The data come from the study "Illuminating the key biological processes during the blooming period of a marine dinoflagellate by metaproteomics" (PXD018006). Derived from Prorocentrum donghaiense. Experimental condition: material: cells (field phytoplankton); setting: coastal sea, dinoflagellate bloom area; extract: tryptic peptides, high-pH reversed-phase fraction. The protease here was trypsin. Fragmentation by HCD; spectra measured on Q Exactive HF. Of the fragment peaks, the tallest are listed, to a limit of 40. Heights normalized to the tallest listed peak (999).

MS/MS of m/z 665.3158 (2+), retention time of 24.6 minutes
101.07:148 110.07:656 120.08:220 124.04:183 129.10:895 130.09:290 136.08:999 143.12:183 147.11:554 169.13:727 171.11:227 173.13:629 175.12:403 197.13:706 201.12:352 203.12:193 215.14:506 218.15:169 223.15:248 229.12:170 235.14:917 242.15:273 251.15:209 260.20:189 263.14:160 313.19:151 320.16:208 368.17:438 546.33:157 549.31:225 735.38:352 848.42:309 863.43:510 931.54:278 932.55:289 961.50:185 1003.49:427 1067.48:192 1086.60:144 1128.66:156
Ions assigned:
y1: 175.12
y5: 549.31
y7: 735.38
y9: 863.43
y11: 1067.48
b2: 263.14
b3: 320.16
y11-64: 1003.49
a2: 235.14
immonium F: 120.08
immonium Y: 136.08
Candidate peptides:
* YVGM[Oxidation]GAGEFGAVR - near certain
Mods: oxidation on M4
Calculated mass: 1328.6183 Da
Order not fixed by the main ion series: Y1-V2, G5-A6, G7-E8, F9-V12